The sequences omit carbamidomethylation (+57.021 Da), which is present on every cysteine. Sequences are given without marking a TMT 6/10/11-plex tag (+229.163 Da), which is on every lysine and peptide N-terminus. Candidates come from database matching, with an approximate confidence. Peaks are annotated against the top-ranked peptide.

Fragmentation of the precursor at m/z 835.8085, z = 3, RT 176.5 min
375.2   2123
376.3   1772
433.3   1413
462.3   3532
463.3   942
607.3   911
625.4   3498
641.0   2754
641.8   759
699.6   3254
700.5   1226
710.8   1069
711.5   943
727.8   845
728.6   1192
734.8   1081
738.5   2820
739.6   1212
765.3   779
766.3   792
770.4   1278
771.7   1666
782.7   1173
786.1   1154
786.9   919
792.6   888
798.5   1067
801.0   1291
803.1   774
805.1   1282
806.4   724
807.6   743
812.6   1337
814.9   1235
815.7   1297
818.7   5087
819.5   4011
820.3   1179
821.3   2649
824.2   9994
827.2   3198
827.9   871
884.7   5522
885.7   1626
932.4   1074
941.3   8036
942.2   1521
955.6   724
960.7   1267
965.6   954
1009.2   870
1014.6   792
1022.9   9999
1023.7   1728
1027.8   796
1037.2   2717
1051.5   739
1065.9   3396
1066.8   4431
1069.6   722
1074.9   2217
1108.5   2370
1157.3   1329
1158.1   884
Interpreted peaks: 375.2: y3 +TVR; 462.3: y4 +S; 625.4: y5 +Y; 738.5: y6 +L; 1069.6: b8; 699.6: b12²⁺; 771.7: b14²⁺ +GS; 884.7: b16²⁺ +IL; 941.3: b17²⁺ +L; 1022.9: b18²⁺ +Y; 1065.9: b19²⁺ +S; 641.0: b11-H2O²⁺; 1157.3: b21-H2O²⁺; 463.3: y4+i; 739.6: y6+i
Potential peptides:
1. DQADLLALGTAVGSILLYSTVR 0.90
Calculated mass: 2504.4053 Da
Share of listed intensity explained: 39%
Backbone bonds with an ion: 7 of 21
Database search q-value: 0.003
Protein: WD repeat-containing protein 43 (Wdr43, Q6ZQL4)
Position in protein: 92-113
Organism: Mus musculus
Precursor neutral mass: 2504.404 Da

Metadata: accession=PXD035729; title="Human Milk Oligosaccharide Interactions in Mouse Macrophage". Species: Mus musculus. The sample: strain: RAW 264.7; material: macrophage cells; extract: streptavidin enrichment of probe-crosslinked proteins. Proteins were digested with trypsin. Precursors were fragmented using CID. Fragment m/z values are accurate only to about 0.5.